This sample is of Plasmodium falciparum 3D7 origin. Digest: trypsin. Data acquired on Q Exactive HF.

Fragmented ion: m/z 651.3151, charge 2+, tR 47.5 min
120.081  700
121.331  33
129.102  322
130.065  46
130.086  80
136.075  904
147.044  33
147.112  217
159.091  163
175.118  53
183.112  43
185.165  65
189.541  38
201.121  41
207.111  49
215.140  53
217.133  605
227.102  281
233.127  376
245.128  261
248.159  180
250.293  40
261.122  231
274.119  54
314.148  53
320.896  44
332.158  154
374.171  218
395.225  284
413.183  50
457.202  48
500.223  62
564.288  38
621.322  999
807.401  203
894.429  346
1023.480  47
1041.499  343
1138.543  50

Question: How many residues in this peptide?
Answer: A total of 10 residues.

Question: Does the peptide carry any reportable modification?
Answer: No, there is none to report.

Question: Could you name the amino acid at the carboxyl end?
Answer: That is lysine (K).

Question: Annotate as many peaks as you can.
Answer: 120.08 -> immonium F; 129.10 -> y1-H2O; 130.09 -> y1-NH3; 136.08 -> immonium Y; 147.11 -> y1; 159.09 -> immonium W; 217.13 -> int PF-CO; 227.10 -> int PE; 233.13 -> a2; 245.13 -> int PF; 248.16 -> y2; 261.12 -> b2; 274.12 -> int SW; 314.15 -> int PFS-H2O; 332.16 -> int PFS; 374.17 -> int PEF; 395.23 -> y3; 413.18 -> int WPE; 621.32 -> y5; 807.40 -> y6; 894.43 -> y7; 1023.48 -> y8-H2O; 1041.50 -> y8; 1138.54 -> y9

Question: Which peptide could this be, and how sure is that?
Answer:
- YPFSWPEFTK (confidence 0.99)

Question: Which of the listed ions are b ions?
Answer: b2.